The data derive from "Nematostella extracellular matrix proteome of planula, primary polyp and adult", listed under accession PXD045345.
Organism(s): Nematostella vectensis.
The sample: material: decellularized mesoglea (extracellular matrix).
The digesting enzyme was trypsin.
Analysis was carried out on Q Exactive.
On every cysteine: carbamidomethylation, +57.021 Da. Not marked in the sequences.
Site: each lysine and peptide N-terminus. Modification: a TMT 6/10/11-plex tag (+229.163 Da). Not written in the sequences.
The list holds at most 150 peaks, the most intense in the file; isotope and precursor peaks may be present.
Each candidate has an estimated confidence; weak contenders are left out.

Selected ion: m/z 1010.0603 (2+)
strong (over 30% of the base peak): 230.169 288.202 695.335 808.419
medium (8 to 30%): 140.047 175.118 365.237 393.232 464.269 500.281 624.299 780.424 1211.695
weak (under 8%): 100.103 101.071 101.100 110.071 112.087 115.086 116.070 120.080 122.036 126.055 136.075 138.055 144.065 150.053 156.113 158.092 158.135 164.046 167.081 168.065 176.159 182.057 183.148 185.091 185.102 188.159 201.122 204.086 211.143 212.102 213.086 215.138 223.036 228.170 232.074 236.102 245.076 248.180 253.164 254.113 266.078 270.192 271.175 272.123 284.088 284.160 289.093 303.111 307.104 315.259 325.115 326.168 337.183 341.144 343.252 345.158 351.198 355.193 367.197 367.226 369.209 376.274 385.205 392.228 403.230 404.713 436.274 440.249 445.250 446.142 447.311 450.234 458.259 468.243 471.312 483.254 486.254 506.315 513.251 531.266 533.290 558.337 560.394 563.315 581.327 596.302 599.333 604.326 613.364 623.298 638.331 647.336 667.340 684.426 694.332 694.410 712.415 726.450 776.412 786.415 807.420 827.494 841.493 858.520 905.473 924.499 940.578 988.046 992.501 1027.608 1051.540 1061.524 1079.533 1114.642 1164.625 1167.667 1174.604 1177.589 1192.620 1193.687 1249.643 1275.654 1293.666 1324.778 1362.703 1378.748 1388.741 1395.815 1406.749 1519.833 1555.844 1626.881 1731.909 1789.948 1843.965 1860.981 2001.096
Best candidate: YACALPSSLTIIPDIR
Confidence: 0.99
Could also be: none in contention
Modified residues: only the fixed ones | Precursor error: -0.6 ppm | Backbone bonds with an ion: 15 of 15 | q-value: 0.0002 | Protein match: BIG2 domain-containing protein (NEMVEDRAFT_v1g243793, A7S9N9) | Protein's organism: Nematostella vectensis | Precursor neutral mass: 2018.106 Da | Residues whose order the peaks leave open: none
Fragment assignments:
Imm-R-NH3 112.09
Imm-Y 136.08
y1-NH3 158.09
int(PS-H2O) 167.08
y1 175.12
int(LP-CO) 183.15
int(PS) 185.09
int(SL) 201.12
int(LP) 211.14
int(PD) 213.09
int(LT) 215.14
cleaved tag 230.17
int(AC) 232.07
int(PSS-H2O) 254.11
y2-H2O 270.19
y2-NH3 271.18
int(PSS) 272.12
y2 288.20
int(ACA) 303.11
int(IPD) 326.17
int(CAL) 345.16
a1 365.24
int(ALPS) 369.21
int(LPSS) 385.21
b1 393.23
y3 403.23
a2 436.27
b2 464.27
y4-NH3 483.25
int(PSSLT) 486.25
y4 500.28
a3 596.30
int(PSSLTI) 599.33
y5 613.36
b3 624.30
a4 667.34
b4 695.34
y6 726.45
a5 780.42
b5 808.42
y7 827.49
b6 905.47
y8 940.58
b7 992.50
y9 1027.61
a8 1051.54
b8-H2O 1061.52
b8 1079.53
y10 1114.64
a9 1164.63
b9-H2O 1174.60
b9 1192.62
y11-H2O 1193.69
y11 1211.70
b10-H2O 1275.65
b10 1293.67
y12 1324.78
a11 1378.75
b11-H2O 1388.74
y13 1395.82
b11 1406.75
b12 1519.83
y14 1555.84
y15 1626.88
b14 1731.91